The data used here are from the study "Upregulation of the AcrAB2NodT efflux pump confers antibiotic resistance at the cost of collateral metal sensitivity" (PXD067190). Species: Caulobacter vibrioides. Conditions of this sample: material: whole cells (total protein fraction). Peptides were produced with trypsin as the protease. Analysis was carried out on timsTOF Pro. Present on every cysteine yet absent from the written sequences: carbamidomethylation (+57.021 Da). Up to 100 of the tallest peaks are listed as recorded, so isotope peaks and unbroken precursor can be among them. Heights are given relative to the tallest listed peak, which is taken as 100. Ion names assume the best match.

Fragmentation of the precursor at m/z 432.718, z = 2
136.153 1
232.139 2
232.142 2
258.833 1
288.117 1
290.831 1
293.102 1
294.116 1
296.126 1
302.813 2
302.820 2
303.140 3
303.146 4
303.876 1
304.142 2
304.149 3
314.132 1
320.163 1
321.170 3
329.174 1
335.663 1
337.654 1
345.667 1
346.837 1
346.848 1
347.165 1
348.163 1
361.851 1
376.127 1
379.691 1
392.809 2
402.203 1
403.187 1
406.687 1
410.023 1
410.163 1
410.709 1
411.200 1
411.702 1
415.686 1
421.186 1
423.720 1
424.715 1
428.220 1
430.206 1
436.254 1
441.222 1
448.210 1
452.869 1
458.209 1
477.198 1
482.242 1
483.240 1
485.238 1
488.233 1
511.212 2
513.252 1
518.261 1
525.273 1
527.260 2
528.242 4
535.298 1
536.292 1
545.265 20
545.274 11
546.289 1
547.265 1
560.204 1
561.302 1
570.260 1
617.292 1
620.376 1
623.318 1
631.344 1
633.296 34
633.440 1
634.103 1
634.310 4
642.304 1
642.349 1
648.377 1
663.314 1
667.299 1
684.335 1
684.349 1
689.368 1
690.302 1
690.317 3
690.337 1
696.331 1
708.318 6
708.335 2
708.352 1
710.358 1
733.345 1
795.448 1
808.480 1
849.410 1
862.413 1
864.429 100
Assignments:
232.14: y2
347.17: y3
448.21: y4
545.27: y5
633.30: b5
690.32: b6
430.21: y4-H2O
527.26: y5-H2O
528.24: y5-NH3
684.34: y6-NH3
303.15: b2-NH3
864.43: precursor
314.13: int PTD
Hits:
* YRPTDGR: 85%
Modifications: none
Calculated mass: 863.4250 Da
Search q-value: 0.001
Neutral mass: 863.421 Da
Order not shown by the fragments: Y1-R2